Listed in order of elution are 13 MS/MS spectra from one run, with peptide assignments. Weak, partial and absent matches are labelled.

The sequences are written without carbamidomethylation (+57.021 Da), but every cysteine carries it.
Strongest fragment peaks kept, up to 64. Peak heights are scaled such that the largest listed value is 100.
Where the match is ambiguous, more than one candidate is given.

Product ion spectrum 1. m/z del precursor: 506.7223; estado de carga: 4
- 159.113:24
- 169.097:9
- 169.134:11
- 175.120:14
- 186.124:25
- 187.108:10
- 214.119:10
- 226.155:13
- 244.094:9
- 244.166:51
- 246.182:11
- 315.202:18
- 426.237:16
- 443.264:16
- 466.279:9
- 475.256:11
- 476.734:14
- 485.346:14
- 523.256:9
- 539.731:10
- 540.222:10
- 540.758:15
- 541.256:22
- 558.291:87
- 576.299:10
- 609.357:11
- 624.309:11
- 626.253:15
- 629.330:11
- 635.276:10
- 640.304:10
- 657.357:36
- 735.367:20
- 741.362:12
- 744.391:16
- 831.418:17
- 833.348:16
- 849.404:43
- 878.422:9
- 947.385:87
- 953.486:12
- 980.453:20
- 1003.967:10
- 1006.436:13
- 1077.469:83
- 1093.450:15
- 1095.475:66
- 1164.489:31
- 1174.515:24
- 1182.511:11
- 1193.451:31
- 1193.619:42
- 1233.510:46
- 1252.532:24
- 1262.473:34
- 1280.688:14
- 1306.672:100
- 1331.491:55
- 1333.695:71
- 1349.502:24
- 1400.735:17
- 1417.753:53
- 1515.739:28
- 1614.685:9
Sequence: RRS[Phospho]HTDNMDSSVDQAPK [likely] or RRSHT[Phospho]DNMDSSVDQAPK [unlikely]
The fragments leave the site open.
Source protein: Protein NDRG1-like isoform X1 (LOC113119425, A0A6P6RHL0)
Ion assignments under the best match: {"internal-SV-CO": 159.113, "internal-AP": 169.097, "internal-SV": 187.108, "y2-H2O": 226.155, "internal-DQ": 244.094, "y2": 244.166, "y3": 315.202, "y4-NH3": 426.237, "y4": 443.264, "y5-NH3": 541.256, "y5": 558.291, "b11-H3PO4²⁺": 635.276, "y6": 657.357, "b6-H3PO4": 735.367, "y7": 744.391, "y8": 831.418, "b6": 833.348, "b7-H3PO4": 849.404, "b7": 947.385, "b8-H3PO4": 980.453, "b9-H3PO4": 1095.475, "y11-NH3": 1174.515, "b10-H3PO4": 1182.511, "b9": 1193.451, "b10-H2O": 1262.473, "b11-H2O": 1349.502}

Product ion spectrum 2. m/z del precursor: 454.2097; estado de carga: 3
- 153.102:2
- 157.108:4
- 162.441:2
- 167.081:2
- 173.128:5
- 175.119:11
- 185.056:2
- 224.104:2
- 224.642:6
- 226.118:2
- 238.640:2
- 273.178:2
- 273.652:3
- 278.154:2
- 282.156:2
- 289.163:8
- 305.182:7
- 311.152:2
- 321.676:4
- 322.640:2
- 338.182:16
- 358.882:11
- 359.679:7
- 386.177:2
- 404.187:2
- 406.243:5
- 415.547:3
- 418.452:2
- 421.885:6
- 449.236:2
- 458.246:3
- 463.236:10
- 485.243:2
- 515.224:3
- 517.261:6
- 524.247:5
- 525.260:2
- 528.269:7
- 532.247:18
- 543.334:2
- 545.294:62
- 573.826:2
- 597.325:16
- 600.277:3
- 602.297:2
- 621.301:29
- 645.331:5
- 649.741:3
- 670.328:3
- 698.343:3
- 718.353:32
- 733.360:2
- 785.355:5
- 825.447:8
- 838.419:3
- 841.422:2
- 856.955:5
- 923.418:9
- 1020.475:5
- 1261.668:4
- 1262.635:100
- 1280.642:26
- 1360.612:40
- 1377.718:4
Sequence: RRYS[Phospho]PPGEYR [confident]
Mods: phosphorylation on S4 | Error: -0.9 ppm | Explained intensity: 40% | Source protein: Zinc finger protein 318-like (LOC113113057, A0A6P6QNP3) | Order taken from the database: G7-E8
Ion assignments: {"b2²⁺": 157.108, "y1": 175.119, "b3²⁺": 238.640, "y5²⁺": 311.152, "b5-H3PO4²⁺": 321.676, "y2": 338.182, "y6²⁺": 359.679, "b8-H3PO4²⁺": 463.236, "y4": 524.247, "b4-H3PO4": 545.294, "y5": 621.301, "y6": 718.353, "precursor": 1360.612}

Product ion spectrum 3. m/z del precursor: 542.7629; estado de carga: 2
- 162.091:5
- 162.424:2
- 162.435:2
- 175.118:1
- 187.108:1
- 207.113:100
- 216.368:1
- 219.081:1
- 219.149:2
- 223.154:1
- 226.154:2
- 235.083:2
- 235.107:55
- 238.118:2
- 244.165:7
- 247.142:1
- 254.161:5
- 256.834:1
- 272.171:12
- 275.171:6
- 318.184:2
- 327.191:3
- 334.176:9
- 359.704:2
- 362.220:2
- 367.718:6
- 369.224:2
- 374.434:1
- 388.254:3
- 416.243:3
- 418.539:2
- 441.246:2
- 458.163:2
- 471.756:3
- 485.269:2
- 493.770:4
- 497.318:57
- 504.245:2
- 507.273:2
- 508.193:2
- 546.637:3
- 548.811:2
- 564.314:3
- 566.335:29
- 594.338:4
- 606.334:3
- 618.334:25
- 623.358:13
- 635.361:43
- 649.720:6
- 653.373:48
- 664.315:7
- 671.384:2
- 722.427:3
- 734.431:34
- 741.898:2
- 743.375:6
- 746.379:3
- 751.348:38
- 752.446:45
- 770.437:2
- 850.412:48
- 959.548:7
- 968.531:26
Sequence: SFVSS[Phospho]PRPK [confident]
Mods: phosphorylation on S5 | Error: -0.2 ppm | Explained intensity: 65% | Source protein: Myelin basic protein (mbpa, A0A6P6RKG4) | Order taken from the database: S1-F2, P6-R7, P8-K9
Ion assignments: {"internal-VS": 187.108, "a2": 207.113, "internal-FV-CO": 219.149, "y2-H2O": 226.154, "b2": 235.107, "y2": 244.165, "internal-FV": 247.142, "internal-PR": 254.161, "y6-H3PO4²⁺": 327.191, "b3": 334.176, "precursor-H3PO4²⁺": 493.770, "y4": 497.318, "internal-SS[Phospho]PR": 508.193, "y5-H3PO4": 566.335, "y6-H3PO4": 653.373, "y5": 664.315, "b7-H3PO4": 743.375, "y6": 751.348, "y7-H3PO4": 752.446, "y7": 850.412}

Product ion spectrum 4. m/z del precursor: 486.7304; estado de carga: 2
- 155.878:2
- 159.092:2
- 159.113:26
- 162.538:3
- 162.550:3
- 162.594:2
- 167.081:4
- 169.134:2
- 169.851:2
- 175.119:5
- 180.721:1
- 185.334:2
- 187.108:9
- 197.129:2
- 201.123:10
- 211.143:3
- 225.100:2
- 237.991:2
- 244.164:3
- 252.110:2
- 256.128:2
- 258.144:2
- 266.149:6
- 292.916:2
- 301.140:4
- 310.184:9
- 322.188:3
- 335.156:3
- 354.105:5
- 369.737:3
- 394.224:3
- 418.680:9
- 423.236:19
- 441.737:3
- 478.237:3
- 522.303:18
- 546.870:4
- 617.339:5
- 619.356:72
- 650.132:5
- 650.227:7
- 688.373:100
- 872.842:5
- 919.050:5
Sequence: SVS[Phospho]PVTFR [confident]
Mods: phosphorylation on S3 | Error: -1.5 ppm | Explained intensity: 75% | Source protein: Arginine/serine-rich coiled-coil protein 2 (LOC113086194, A0A6P6NRD3) | Order taken from the database: S1-V2
Ion assignments: {"a2": 159.113, "internal-PV-CO": 169.134, "y1": 175.119, "b2": 187.108, "internal-PV": 197.129, "internal-VT": 201.123, "b3-H3PO4": 256.128, "y5²⁺": 310.184, "y2": 322.188, "b3": 354.105, "y7-H3PO4²⁺": 394.224, "y3": 423.236, "y4": 522.303, "y5": 619.356, "y6-H3PO4": 688.373}

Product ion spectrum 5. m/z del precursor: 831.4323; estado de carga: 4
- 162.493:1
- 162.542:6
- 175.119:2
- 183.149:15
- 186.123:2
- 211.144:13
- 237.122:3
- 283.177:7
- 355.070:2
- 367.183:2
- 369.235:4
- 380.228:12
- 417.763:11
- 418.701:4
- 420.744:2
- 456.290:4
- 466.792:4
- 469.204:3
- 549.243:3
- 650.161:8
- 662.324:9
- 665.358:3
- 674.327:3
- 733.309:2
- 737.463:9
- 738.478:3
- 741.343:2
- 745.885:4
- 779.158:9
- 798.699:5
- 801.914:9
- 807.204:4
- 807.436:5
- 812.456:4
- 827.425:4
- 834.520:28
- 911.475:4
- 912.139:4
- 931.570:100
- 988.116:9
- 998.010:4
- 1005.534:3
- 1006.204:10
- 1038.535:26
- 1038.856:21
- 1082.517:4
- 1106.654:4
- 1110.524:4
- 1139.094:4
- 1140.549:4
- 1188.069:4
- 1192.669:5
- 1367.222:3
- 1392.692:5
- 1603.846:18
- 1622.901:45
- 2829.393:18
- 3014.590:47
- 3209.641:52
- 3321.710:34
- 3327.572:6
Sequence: LPPGKPSAGDVNRPFS[Phospho]PPVHSSSPPPLAPLAR [likely] or LPPGKPS[Phospho]AGDVNRPFSPPVHSSSPPPLAPLAR [unlikely]
The fragments leave the site open.
Source protein: SH3-containing GRB2-like protein 3-interacting protein 1 isoform X1 (sgip1a, A0A6P6PIR6)
Ion assignments under the best match: {"y1": 175.119, "a2": 183.149, "internal-GK": 186.123, "b2": 211.144, "internal-PGK": 283.177, "y7²⁺": 369.235, "internal-PPGK": 380.228, "y8²⁺": 417.763, "y4": 456.290, "y7": 737.463, "b16-H3PO4²⁺": 801.914, "y8": 834.520, "y9": 931.570, "b23-NH3²⁺": 1188.069, "y12": 1192.669, "y16": 1622.901, "y30-H3PO4": 3014.590, "y31": 3209.641}

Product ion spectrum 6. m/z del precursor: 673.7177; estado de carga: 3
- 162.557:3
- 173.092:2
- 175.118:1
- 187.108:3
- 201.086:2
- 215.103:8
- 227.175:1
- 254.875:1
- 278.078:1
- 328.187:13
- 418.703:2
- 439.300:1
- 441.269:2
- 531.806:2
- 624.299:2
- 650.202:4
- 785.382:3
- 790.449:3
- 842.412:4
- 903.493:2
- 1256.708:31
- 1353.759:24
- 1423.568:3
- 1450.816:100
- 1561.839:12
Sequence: DVIIQPPPPPPLRPPTER [probable]
Mods: none | Error: -0.0 ppm | Explained intensity: 86% | Source protein: Striatin-interacting protein 1 homolog isoform X1 (LOC113058275, A0A6P6LB97) | Order taken from the database: D1-V2, P10-E17
Ion assignments: {"y1": 175.118, "a2": 187.108, "b2": 215.103, "internal-II": 227.175, "b3": 328.187, "b4": 441.269, "y9²⁺": 531.806, "y11": 1256.708, "y12": 1353.759, "y13": 1450.816, "y14-NH3": 1561.839}

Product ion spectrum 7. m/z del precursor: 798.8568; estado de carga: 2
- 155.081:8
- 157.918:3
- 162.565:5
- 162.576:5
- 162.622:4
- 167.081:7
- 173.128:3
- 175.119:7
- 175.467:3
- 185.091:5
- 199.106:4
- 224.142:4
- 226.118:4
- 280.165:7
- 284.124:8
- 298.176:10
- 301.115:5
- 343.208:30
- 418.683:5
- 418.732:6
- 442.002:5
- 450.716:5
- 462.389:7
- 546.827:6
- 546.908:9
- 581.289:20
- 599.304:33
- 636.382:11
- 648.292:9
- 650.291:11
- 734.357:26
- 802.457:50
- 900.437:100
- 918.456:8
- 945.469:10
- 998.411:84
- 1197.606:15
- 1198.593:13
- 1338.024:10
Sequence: ATEPSLPS[Phospho]PLT[Phospho]PAR [probable]
Mods: phosphorylation on S8 and phosphorylation on T11 | Error: -0.4 ppm | Explained intensity: 69% | Order taken from the database: A1-E3, P4-L6, P7-S8, P9-T11, P12-A13
Ion assignments: {"b2-H2O": 155.081, "internal-PS-H2O": 167.081, "y1": 175.119, "internal-PS": 185.091, "internal-PSL-H2O": 280.165, "b3-H2O": 284.124, "internal-PSL": 298.176, "y3": 343.208, "y8-H3PO4²⁺": 450.716, "b6-H2O": 581.289, "b6": 599.304, "y6-H3PO4": 636.382, "y11²⁺": 648.292, "y6": 734.357, "y8-H3PO4": 900.437, "y8": 998.411, "y11-H3PO4": 1197.606}

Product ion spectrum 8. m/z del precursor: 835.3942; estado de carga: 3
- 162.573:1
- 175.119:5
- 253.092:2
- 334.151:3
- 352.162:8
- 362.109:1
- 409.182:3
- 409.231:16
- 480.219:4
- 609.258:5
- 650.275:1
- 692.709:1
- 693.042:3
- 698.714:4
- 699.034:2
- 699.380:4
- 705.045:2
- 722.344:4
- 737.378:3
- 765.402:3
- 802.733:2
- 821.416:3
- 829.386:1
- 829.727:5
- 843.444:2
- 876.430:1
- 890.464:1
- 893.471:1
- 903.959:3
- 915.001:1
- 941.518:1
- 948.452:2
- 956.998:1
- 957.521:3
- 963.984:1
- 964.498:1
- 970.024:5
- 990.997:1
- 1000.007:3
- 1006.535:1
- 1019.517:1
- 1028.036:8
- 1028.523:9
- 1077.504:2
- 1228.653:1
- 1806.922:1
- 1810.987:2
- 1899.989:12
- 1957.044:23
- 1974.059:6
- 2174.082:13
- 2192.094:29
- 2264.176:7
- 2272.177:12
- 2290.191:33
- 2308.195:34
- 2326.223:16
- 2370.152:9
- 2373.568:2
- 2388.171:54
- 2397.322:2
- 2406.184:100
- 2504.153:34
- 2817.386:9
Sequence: VDHGAEIVIET[Phospho]LRLSGGTS[Phospho]PHR [unlikely] or VDHGAEIVIETLRLS[Phospho]GGTS[Phospho]PHR [unlikely] or VDHGAEIVIETLRLSGGT[Phospho]S[Phospho]PHR [unlikely]
The fragments leave the site open.
Ion assignments under the best match: {"y1": 175.119, "b3-H2O": 334.151, "b3": 352.162, "b4": 409.182, "y3": 409.231, "b5": 480.219, "b6": 609.258, "b7": 722.344, "precursor-H3PO4³⁺": 802.733, "b8": 821.416, "precursor-H2O³⁺": 829.386, "precursor-NH3³⁺": 829.727, "y16²⁺": 948.452, "y17-H3PO4²⁺": 963.984, "y20-H3PO4": 2192.094, "precursor": 2504.153}

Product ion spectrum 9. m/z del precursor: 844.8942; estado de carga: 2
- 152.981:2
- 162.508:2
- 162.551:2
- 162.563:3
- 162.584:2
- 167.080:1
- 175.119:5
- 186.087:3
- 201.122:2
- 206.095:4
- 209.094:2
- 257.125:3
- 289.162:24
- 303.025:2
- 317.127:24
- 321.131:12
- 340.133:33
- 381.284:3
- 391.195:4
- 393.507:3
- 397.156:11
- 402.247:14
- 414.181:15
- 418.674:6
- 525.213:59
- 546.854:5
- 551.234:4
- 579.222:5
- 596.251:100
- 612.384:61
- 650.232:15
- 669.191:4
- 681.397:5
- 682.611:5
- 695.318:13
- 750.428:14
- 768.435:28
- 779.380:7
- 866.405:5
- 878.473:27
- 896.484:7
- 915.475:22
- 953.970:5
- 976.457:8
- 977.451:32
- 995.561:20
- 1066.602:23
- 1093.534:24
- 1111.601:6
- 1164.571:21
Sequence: [Gln->pyro-Glu]-QPMGQAVQSS[Phospho]PILNR [confident]
Mods: cyclisation to pyroglutamate on the N-terminus and phosphorylation on S10 | Error: -0.9 ppm | Explained intensity: 77% | Source protein: Tensin-1 isoform X1 (tns1b, A0A6P6KLZ7) | Order taken from the database: Q1-P2, P11-I12
Ion assignments: {"y1": 175.119, "internal-GQ": 186.087, "b2": 209.094, "internal-GQA": 257.125, "y2": 289.162, "internal-MGQ": 317.127, "b3": 340.133, "b4": 397.156, "y3": 402.247, "internal-PMGQ": 414.181, "b5": 525.213, "b6-NH3": 579.222, "b6": 596.251, "y5": 612.384, "b7": 695.318, "y7-H3PO4": 768.435, "y6": 779.380, "y7": 866.405, "y8-H2O": 976.457, "y8-NH3": 977.451, "y9-H3PO4": 995.561, "y10-H3PO4": 1066.602, "y9": 1093.534, "y10": 1164.571}

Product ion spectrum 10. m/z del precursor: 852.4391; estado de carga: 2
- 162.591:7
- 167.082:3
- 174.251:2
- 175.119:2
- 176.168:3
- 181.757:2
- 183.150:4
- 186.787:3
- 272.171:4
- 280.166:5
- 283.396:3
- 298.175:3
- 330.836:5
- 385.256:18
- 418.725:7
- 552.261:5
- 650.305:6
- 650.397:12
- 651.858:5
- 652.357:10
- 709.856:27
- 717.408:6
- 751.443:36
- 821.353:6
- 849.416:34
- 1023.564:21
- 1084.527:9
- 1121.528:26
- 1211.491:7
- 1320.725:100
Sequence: ATLPSLGNTPSLS[Phospho]PIR [probable]
Mods: phosphorylation on S13 | Error: -1.1 ppm | Explained intensity: 74% | Order taken from the database: A1-L3, P4-L6, G7-T9, P10-L12, P14-I15
Ion assignments: {"y1": 175.119, "internal-LPS-H2O": 280.166, "internal-LPS": 298.175, "y3": 385.256, "y4": 552.261, "y13²⁺": 709.856, "y14-H3PO4²⁺": 717.408, "y7-H3PO4": 751.443, "y7": 849.416, "y10-H3PO4": 1023.564, "y10": 1121.528, "y13-H3PO4": 1320.725}

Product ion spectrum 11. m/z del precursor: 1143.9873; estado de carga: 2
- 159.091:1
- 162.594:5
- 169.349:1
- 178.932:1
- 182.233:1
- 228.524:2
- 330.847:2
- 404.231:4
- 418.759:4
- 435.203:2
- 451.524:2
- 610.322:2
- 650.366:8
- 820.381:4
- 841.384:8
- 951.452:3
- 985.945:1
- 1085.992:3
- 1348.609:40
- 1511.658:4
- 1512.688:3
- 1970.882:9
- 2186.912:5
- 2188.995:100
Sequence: FAS[Phospho]FDKYPTEEDMIEWAK [probable]
Mods: phosphorylation on S3 | Error: +0.4 ppm | Explained intensity: 36% | Order taken from the database: F1-S3, F4-D5, P8-E15, W16-K18
Ion assignments: {"imm W": 159.091, "y3": 404.231, "b4-H3PO4": 435.203, "y13²⁺": 820.381, "b7-H3PO4": 841.384, "y15²⁺": 951.452, "y16-H3PO4²⁺": 985.945, "y11": 1348.609, "y12": 1511.658, "y16-H3PO4": 1970.882}

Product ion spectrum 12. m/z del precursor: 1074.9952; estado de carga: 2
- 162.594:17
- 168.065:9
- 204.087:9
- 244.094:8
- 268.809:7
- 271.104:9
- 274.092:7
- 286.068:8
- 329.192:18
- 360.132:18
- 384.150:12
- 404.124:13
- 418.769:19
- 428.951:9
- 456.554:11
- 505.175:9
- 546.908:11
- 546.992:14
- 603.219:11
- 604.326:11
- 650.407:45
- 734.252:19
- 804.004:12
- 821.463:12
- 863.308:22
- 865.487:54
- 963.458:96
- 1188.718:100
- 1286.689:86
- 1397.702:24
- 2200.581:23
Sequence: DQCAQMEPLLPAVVTS[Phospho]PGR [likely] or DQCAQMEPLLPAVVT[Phospho]SPGR [unlikely]
The fragments leave the site open.
Source protein: Anion exchange protein (LOC113052925, A0A6P6KLQ0)
Ion assignments under the best match: {"b2": 244.094, "y3": 329.192, "internal-QCA": 360.132, "b3": 404.124, "b5": 603.219, "b6": 734.252, "b7": 863.308, "y9-H3PO4": 865.487, "y9": 963.458, "y12-H3PO4": 1188.718, "y12": 1286.689, "y13-H2O": 1397.702}

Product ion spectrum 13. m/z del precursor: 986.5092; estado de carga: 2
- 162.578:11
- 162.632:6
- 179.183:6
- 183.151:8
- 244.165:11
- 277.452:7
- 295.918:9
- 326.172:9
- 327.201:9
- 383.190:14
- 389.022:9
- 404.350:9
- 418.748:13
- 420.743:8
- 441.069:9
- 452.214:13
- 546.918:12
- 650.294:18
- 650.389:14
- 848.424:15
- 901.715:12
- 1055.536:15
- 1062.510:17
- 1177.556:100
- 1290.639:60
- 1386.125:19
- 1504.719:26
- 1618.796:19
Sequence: ISGPLDVIDVDWSSLMPK [probable]
Mods: none | Error: +0.8 ppm | Explained intensity: 52% | Order taken from the database: I1-L5, D6-V7, V10-D11, W12-M16, P17-K18
Ion assignments: {"y2": 244.165, "internal-PLD": 326.172, "internal-GPLD": 383.190, "y7": 848.424, "y9": 1062.510, "y10": 1177.556, "y11": 1290.639, "y13": 1504.719}

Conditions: Species of origin: Carassius carassius. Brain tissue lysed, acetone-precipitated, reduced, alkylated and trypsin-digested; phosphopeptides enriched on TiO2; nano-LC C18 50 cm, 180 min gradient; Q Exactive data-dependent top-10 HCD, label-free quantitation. Conditions of this sample: material: brain; extract: phosphopeptides (TiO2 enrichment). The enzyme used for digestion was trypsin. These spectra were measured on Q Exactive.